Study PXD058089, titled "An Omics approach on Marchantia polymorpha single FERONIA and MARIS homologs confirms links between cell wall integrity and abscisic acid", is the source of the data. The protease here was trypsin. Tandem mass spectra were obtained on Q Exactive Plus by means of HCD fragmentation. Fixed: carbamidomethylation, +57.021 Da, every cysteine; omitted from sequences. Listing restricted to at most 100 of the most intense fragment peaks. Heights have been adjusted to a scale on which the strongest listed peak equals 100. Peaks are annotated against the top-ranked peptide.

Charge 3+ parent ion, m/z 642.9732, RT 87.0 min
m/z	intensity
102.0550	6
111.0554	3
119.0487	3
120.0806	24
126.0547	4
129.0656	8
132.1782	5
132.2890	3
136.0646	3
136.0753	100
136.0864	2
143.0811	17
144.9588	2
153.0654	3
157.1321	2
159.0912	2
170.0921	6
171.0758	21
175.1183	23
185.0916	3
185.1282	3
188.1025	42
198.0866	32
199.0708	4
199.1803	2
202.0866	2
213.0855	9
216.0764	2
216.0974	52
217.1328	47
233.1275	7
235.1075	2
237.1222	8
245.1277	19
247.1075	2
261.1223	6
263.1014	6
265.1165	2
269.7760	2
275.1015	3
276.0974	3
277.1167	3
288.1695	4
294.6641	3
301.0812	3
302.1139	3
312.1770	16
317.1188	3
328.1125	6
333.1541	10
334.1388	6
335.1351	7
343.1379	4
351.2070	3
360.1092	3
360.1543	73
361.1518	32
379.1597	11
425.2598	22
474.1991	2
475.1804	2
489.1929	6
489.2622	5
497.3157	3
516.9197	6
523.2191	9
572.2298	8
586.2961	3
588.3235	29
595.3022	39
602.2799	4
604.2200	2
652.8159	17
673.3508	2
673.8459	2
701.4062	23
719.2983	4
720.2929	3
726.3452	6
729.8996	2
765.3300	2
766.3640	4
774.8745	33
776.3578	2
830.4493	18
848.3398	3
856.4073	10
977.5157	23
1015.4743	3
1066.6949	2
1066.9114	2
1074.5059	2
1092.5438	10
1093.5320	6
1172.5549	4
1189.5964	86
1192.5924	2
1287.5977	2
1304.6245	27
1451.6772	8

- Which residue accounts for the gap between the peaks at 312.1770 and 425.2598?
  Between the peaks lies a gap of 113.0828, matching leucine or isoleucine (L/I), for which the residue mass is 113.0841.

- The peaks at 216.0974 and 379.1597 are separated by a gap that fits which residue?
  Gap 163.0623: tyrosine (Y), residue mass 163.0633.

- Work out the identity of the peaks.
  102.06: immonium E; 120.08: immonium F; 136.08: immonium Y; 175.12: y1+; 185.09: int. DP-CO; 188.10: a2+; 198.09: b2-H2O+; 199.07: b2-NH3+; 213.09: int. DP; 216.10: b2+; 217.13: int. PF-CO; 233.13: int. YP-CO; 235.11: int. FD-CO; 237.12: int. TY-CO; 245.13: int. PF; 247.11: int. TY-H2O; 261.12: int. YP; 263.10: int. FD; 265.12: int. TY; 277.12: int. FE; 294.66: y4++; 312.18: y2+; 328.11: int. DPD; 351.21: y5++; 360.15: int. PFD; 361.15: b3-H2O+; 379.16: b3+; 425.26: y3+; 475.18: int. FDPD; 489.19: int. PDFE; 489.26: y7++; 516.92: y12+++; 523.22: int. YPFD; 572.23: int. PFDPD; 586.30: y9-H2O++; 588.32: y4+; 595.30: y9++; 602.28: int. PDFEL; 652.82: y10++; 701.41: y5+; 719.30: int. PFDPDF; 720.29: b6-H2O+; 726.35: y11++; 766.36: y12-NH3++; 774.87: y12++; 830.45: y6+; 856.41: y13++; 977.52: y7+; 1092.54: y8+; 1189.60: y9+; 1287.60: y10-NH3+; 1304.62: y10+

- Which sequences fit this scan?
  NTYPFDPDFELYLHR, 0.99